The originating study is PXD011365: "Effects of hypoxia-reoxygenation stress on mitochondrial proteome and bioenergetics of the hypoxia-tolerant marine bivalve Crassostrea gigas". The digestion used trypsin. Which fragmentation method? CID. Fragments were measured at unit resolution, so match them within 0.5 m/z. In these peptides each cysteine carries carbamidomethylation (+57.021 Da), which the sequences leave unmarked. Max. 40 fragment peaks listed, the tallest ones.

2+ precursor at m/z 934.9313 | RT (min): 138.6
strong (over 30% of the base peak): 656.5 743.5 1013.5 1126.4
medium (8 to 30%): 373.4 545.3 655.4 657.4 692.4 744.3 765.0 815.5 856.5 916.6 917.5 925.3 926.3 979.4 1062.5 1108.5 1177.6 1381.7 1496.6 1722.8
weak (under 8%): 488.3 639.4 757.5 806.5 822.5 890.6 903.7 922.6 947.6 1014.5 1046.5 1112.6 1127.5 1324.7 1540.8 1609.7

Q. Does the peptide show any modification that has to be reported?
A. Reportable modification: yes; cyclisation to pyroglutamate on the N-terminus and oxidation on M10.

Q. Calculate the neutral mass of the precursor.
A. 1867.848 Da = 2 × (m/z − 1.00728).

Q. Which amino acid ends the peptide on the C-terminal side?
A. Lysine, K.

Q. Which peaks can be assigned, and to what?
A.
373.4  y3
743.5  y6
890.6  y7
947.6  y8
1062.5  y9
1177.6  y10
1324.7  y11
1381.7  y12
765.0  y13++
815.5  y14++
488.3  b4
545.3  b5
692.4  b6
979.4  b9
1126.4  b10
1496.6  b13
1609.7  b14
1722.8  b15
806.5  y14-H2O++
1108.5  b10-H2O
926.3  parent-H2O++
1127.5  b10 13C

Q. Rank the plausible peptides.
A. (-17.03)-QQTFGFDDGM(+15.99)PCILLK
Est. probability: 99%